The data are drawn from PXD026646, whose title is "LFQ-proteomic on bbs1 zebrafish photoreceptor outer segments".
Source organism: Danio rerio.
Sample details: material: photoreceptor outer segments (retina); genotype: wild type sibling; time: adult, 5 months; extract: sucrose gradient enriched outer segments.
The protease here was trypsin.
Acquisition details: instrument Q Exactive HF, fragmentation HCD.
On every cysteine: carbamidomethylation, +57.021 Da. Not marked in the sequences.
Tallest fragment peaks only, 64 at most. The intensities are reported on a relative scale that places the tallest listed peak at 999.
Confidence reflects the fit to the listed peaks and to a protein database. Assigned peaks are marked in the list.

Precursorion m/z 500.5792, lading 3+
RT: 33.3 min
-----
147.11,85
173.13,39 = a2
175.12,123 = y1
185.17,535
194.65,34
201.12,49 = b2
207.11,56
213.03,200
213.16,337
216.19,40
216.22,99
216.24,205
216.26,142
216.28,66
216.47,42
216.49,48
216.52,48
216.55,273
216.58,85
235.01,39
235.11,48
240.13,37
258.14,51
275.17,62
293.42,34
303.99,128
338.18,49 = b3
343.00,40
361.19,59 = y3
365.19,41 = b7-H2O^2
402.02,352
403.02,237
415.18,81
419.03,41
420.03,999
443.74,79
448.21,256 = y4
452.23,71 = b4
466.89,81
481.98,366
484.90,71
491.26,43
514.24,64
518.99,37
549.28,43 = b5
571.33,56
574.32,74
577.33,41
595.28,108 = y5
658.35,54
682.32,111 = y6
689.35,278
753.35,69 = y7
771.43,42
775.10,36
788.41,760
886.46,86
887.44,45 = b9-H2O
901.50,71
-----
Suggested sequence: SLHNPPTASFSADR - strong
Chemical formula: C64H98N20O22
Matched intensity: 14%
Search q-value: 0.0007
Protein: Kynurenine/alpha-aminoadipate aminotransferase, mitochondrial isoform X1 (aadat, A0AC58G314)
Position in protein: 93-106